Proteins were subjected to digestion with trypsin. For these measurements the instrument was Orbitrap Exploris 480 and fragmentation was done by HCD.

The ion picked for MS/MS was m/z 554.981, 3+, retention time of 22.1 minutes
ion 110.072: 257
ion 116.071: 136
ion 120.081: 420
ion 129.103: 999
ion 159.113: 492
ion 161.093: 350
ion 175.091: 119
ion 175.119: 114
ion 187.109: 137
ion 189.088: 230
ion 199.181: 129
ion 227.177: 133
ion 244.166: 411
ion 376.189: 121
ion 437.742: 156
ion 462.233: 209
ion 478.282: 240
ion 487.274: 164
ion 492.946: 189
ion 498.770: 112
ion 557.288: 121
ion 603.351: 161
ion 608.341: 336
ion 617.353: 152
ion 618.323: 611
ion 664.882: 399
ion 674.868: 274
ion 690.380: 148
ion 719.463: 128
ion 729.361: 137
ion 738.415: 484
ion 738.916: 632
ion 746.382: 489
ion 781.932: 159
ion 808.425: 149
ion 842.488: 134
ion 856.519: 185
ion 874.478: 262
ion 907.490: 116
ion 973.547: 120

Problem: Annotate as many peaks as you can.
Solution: 738.92 y13^2, 618.32 y6, 159.11 a2, 746.38 y7, 120.08 imm. F, 674.87 y12^2, 874.48 y8, 462.23 y4, 492.95 y13^3, 487.27 y9^2, 437.74 y8^2, 617.35 y11^2, 690.38 b6, 729.36 y7-17, 187.11 b2, 376.19 internal-DFL, 973.55 y9, 175.12 y1

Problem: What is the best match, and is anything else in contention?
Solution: SVKDFLVKQGVEASR
Probability correct: 99%
Alternative assignments: none